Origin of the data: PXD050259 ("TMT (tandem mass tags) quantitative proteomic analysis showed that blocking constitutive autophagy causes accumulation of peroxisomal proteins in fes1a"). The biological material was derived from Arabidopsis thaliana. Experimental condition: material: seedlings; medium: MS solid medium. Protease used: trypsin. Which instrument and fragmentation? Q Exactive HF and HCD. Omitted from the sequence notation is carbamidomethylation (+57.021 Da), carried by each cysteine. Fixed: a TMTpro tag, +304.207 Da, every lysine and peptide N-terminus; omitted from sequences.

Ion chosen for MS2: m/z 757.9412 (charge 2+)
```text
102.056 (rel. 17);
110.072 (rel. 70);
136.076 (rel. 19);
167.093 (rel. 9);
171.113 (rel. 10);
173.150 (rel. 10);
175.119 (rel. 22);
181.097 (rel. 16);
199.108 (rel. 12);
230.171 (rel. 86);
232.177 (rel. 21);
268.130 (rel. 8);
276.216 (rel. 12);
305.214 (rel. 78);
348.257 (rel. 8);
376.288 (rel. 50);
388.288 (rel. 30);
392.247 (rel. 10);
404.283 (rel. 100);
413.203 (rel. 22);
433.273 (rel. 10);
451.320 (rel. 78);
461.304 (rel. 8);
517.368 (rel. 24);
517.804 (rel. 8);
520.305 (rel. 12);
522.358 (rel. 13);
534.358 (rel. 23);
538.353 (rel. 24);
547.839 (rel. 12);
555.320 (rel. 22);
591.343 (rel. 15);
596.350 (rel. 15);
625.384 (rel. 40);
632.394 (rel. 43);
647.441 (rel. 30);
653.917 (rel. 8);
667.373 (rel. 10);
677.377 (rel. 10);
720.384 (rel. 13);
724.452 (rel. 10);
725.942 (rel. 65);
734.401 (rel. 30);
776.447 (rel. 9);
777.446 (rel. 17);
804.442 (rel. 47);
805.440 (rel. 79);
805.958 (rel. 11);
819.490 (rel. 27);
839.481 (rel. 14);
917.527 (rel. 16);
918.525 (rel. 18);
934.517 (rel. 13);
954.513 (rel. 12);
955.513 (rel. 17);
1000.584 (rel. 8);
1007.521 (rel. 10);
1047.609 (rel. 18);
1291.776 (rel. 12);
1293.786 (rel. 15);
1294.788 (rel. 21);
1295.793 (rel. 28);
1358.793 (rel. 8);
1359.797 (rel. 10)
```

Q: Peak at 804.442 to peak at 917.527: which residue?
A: A gap of 113.085 fits leucine or isoleucine (L/I), residue mass 113.084.

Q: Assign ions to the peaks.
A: y1 +K at 451.32; b1 +V at 404.28; b2 +I at 517.37; b3 +D at 632.39; b5 +GD at 804.44; b6 +L at 917.53; y2-CH4SO at 534.36; y3-CH4SO at 647.44; y5-CH4SO at 819.49; y6-CH4SO at 934.52; a1 at 376.29; a5 at 776.45; precursor-CH4SO++ at 725.94; cleaved tag at 305.21; b6 iso1 at 918.53

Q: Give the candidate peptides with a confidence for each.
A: VIDGDLM[+15.9949]K - 99%

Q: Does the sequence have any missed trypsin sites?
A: No site was missed.

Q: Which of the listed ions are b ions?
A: b1, b2, b3, b5 and b6.

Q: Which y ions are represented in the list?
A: y1.